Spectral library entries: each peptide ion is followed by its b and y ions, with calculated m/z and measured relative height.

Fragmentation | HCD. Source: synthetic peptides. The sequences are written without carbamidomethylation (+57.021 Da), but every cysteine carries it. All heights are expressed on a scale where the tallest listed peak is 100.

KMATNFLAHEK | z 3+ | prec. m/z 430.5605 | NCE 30
147.113  10 <y1>
207.111  5 <y3++>
242.629  5 <y4++>
260.143  3 <b2>
276.155  19 <y2>
299.171  6 <y5++>
331.180  7 <b3>
372.706  6 <y6++>
413.214  41 <y3>
432.228  8 <b4>
480.251  4 <y8++>
484.251  100 <y4>
507.763  3 <b9++>
515.769  4 <y9++>
546.270  43 <b5>
581.290  4 <y10++>
597.336  50 <y5>
693.339  27 <b6>
744.404  13 <y6>
806.423  1 <b7>
858.447  7 <y7>
959.495  4 <y8>
1030.532  3 <y9>

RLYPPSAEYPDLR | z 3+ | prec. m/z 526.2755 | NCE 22
175.119  1 <y1>
250.645  24 <y4++>
265.658  9 <b4++>
270.192  1 <b2>
288.203  22 <y2>
314.184  2 <b5++>
332.177  19 <y5++>
357.700  4 <b6++>
393.219  3 <b7++>
396.698  1 <y6++>
403.230  5 <y3>
432.217  1 <y7++>
433.256  39 <b3>
457.740  14 <b8++>
500.283  100 <y4>
539.272  12 <b9++>
572.785  6 <y10++>
663.346  40 <y5>
714.393  20 <b6>
785.430  22 <b7>
792.389  22 <y6>
863.426  9 <y7>
914.473  50 <b8>
950.458  8 <y8>
1047.510  3 <y9>
1077.536  5 <b9>

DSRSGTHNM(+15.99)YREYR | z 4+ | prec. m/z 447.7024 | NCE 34
175.119  29 <y1>
203.066  5 <b2>
252.114  4 <b5++>
302.638  1 <b6++>
312.167  3 <y4++>
338.182  52 <y2>
359.167  7 <b3>
371.167  29 <b7++>
393.698  22 <y5++>
395.514  50 <y8+++>
428.189  34 <b8++>
429.196  10 <y9+++>
441.195  3 <b11+++>
446.199  5 <b4>
467.216  28 <y6++>
467.225  28 <y3>
477.214  13 <y11+++>
501.707  8 <b9++>
503.221  26 <b5>
524.237  100 <y7++>
529.248  6 <y12+++>
538.564  2 <b13+++>
558.258  9 <y13+++>
592.767  19 <y8++>
604.269  43 <b6>
741.327  3 <b7>